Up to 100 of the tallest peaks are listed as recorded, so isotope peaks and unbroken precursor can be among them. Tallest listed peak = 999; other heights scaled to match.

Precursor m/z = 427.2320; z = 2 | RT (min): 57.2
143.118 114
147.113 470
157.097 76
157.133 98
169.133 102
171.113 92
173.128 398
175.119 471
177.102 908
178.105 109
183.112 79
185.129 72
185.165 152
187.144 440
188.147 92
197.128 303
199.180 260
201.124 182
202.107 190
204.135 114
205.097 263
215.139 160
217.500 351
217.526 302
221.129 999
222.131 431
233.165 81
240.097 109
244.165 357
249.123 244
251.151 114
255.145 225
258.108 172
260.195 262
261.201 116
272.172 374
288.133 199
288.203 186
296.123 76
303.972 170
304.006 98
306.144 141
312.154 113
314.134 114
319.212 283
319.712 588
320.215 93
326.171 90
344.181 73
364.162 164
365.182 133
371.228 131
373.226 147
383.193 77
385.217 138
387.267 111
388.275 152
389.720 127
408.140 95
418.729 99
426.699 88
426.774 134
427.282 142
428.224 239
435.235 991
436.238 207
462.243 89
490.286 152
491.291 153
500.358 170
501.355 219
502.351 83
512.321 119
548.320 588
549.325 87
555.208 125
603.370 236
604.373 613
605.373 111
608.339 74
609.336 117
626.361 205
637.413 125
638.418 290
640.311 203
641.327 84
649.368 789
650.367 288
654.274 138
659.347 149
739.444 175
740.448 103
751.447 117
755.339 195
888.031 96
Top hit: GFTLYPR (99%)
Modified residues: none | Formula: C41H60N10O10 | Theoretical neutral mass: 852.4494 Da | Share of listed intensity explained: 28% | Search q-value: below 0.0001 | From protein: FYVE, RhoGEF and PH domain containing 5 (FGD5, F1MUW3) | Taxon: Bos taurus | Observed mass: 852.449 Da
Peaks accounted for:
m/z 175.12: y1
m/z 272.17: y2
m/z 435.24: y3
m/z 548.32: y4
m/z 649.37: y5
m/z 205.10: b2
m/z 306.14: b3
m/z 255.15: y2-NH3
m/z 389.72: y6-H2O++
m/z 288.13: b3-H2O
m/z 177.10: a2
m/z 178.11: a2 13C
m/z 436.24: y3 13C
m/z 549.33: y4 13C
m/z 650.37: y5 13C

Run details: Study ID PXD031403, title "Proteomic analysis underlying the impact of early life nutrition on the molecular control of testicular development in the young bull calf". Source species: Bos taurus. Experimental condition: material: testes parenchyma. Digestion protease: trypsin. These are HCD spectra acquired on Q Exactive.